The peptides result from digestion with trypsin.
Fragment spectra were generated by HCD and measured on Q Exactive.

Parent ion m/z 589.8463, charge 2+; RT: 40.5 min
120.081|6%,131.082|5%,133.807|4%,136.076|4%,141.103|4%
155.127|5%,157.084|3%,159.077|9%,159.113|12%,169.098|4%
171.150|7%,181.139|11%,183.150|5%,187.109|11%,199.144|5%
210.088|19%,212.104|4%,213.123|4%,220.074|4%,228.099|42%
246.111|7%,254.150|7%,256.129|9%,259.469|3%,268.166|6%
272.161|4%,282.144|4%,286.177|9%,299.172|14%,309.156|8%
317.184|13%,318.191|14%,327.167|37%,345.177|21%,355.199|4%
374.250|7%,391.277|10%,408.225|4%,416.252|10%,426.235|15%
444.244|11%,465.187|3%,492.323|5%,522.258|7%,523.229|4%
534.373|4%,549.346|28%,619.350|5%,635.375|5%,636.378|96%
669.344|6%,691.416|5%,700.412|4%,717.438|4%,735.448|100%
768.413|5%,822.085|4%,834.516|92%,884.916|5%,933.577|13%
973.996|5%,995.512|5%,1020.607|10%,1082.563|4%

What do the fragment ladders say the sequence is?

A precursor at m/z 589.8463 with charge 2+ means a neutral mass of 1177.678 Da.

y ladder, read from the C-terminal end, beginning with water plus a proton (19.018):
y1 181.139: +162.121 = R(+6.02)
y3 391.277: +210.138 = maybe L/I + P; order not shown
y4 492.323: +101.046 = T
y5 549.346: +57.023 = G
y6 636.378: +87.032 = S
y7 735.448: +99.070 = V
y8 834.516: +99.068 = V
y9 933.577: +99.061 = V
y10 1020.607: +87.030 = S
From the last y ion to the intact peptide (MH+): 158.08 = maybe A + S, or G + T; order not shown

b series, read from the N-terminus, starting from a proton (1.007):
b2 159.077: +158.070 = maybe A + S, or G + T; order not shown
b3 246.111: +87.034 = S
b4 345.177: +99.066 = V
b5 444.244: +99.067 = V

Combined: (158.070 Da)SVVVSGT(210.138 Da)R[+6.0201]. These steps give only the mass of each gap.

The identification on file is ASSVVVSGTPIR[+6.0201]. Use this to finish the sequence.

The gap of 158.070 is AS, calculated 158.069.
The gap of 210.138 is PI, calculated 210.137.
Whole peptide: calculated 1177.676 Da, measured 1177.678.

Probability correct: 0.99
Peak annotations: 735.448: y7, 636.378: y6, 834.516: y8, 228.099: b3-H2O, 327.167: b4-H2O, 549.346: y5, 345.177: b4, 426.235: b5-H2O, 933.577: y9, 317.184: a4, 159.113: int(SV-CO), 444.244: b5, 181.139: y1, 187.109: int(SV), 416.252: a5, 1020.607: y10, 391.277: y3, 286.177: int(SVV), 159.077: b2, 256.129: int(GTP), 246.111: b3, 374.250: y3-NH3, 171.150: int(VV-CO), 268.166: int(SVV-H2O), 619.350: y6-NH3, 199.144: int(VV), 131.082: a2, 492.323: y4, 717.438: y7-H2O, 169.098: int(SV-H2O)